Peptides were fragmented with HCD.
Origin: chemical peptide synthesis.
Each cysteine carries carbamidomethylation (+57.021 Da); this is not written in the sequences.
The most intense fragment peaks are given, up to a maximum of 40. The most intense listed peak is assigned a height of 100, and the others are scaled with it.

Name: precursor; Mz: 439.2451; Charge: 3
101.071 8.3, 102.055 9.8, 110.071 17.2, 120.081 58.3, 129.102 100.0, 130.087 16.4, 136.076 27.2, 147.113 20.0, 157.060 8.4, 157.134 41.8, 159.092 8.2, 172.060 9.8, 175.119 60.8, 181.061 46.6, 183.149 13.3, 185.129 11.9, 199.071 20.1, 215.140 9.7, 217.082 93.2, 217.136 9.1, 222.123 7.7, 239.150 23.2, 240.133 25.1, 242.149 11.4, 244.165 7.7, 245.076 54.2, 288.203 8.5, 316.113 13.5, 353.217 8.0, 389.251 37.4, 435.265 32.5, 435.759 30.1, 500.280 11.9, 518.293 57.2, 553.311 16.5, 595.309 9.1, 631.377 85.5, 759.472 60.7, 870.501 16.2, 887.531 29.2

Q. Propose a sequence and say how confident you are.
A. DEAIQKLETIR
Match confidence: 99%
Other candidates: n/a

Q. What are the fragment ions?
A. {"101.071": "imm. Q", "102.055": "imm. E", "157.134": "int. AI-CO", "175.119": "y1", "185.129": "int. AI", "215.140": "int. TI", "217.082": "a2", "242.149": "int. IQ", "245.076": "b2", "288.203": "y2", "316.113": "b3", "389.251": "y3", "435.265": "y7-H2O++", "435.759": "y7-NH3++", "500.280": "y4-H2O", "518.293": "y4", "631.377": "y5", "759.472": "y6", "870.501": "y7-NH3", "887.531": "y7"}

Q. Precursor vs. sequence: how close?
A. The calculated m/z comes out at 439.2454, for an error of -0.7 ppm.